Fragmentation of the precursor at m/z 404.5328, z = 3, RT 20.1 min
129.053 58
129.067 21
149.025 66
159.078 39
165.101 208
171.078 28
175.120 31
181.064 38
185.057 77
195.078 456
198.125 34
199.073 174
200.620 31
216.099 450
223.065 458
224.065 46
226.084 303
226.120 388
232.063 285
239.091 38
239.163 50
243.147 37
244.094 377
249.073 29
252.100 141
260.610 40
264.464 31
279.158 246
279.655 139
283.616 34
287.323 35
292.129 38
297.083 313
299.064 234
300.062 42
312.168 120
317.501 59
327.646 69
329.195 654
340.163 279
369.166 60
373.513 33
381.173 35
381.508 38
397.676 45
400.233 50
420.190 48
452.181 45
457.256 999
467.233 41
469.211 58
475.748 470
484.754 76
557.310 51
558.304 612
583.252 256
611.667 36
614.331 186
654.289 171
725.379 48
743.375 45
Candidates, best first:
  NEPQNATGAPGR - almost certain
Modified residues: none | Matched intensity: 61% | Protein: Ras-related protein Rab-5C (RAB5C, P51148) | Protein's organism: Homo sapiens | Observed mass: 1210.577 Da
Peak labels: 129.067 [internal GA] | 159.078 [internal TG] | 165.101 [y3++] | 175.120 [y1] | 198.125 [internal PQ-CO] | 200.620 [y4++] | 216.099 [a2] | 226.084 [b2-H2O] | 226.120 [internal PQ] | 244.094 [b2] | 279.655 [y6++] | 312.168 [y3-NH3] | 329.195 [y3] | 340.163 [internal PQN] | 400.233 [y4] | 452.181 [b4-NH3] | 457.256 [y5] | 469.211 [b4] | 475.748 [y10-H2O++] | 484.754 [y10++] | 558.304 [y6] | 583.252 [b5] | 654.289 [b6] | 725.379 [y8-H2O]

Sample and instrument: The sample comes from Homo sapiens. The protein sample was treated with trypsin for digestion. Fragmentation technique: HCD.